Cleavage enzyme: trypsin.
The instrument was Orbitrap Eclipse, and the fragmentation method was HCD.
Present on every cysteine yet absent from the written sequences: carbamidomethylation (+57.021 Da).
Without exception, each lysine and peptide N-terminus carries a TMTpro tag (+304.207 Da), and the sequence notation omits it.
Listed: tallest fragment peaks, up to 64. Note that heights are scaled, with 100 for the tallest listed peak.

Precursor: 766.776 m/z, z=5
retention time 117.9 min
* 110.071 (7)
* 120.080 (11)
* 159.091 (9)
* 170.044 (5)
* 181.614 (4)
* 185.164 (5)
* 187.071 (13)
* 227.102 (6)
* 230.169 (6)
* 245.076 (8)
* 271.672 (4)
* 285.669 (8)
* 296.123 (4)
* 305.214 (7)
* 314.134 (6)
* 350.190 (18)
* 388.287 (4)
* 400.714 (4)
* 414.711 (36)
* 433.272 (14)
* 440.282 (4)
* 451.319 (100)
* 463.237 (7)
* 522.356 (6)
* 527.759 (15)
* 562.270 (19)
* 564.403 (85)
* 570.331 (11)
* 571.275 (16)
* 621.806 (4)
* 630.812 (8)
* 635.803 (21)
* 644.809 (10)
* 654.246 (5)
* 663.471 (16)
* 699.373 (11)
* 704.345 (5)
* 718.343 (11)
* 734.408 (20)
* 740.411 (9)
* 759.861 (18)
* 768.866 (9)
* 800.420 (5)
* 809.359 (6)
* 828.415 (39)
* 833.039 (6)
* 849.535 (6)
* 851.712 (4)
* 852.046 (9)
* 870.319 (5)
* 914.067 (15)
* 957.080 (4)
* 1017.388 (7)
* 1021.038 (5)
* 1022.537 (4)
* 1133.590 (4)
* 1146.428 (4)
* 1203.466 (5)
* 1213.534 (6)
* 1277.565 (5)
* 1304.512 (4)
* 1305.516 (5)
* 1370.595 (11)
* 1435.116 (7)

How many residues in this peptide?
28 residues.

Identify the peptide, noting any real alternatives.
- QHEEPESFFTWFTDHSDAGADELGEVIK | confident

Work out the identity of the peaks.
451.319 (y1) | 564.403 (y2) | 663.471 (y3) | 849.535 (y5) | 433.272 (b1) | 570.331 (b2) | 285.669 (b2^2+) | 699.373 (b3) | 350.190 (b3^2+) | 828.415 (b4) | 414.711 (b4^2+) | 463.237 (b5^2+) | 527.759 (b6^2+) | 571.275 (b7^2+) | 644.809 (b8^2+) | 718.343 (b9^2+) | 768.866 (b10^2+) | 851.712 (b19^3+) | 562.270 (b7-H2O^2+) | 635.803 (b8-H2O^2+) | 759.861 (b10-H2O^2+) | 800.420 (a4) | 187.071 (int DA) | 227.102 (int EP) | 245.076 (int DE) | 296.123 (int PES-H2O) | 314.134 (int PES) | 110.071 (immonium H) | 120.080 (immonium F) | 159.091 (immonium W) | 305.214 (tag ion) | 852.046 (b19^3+ isotope)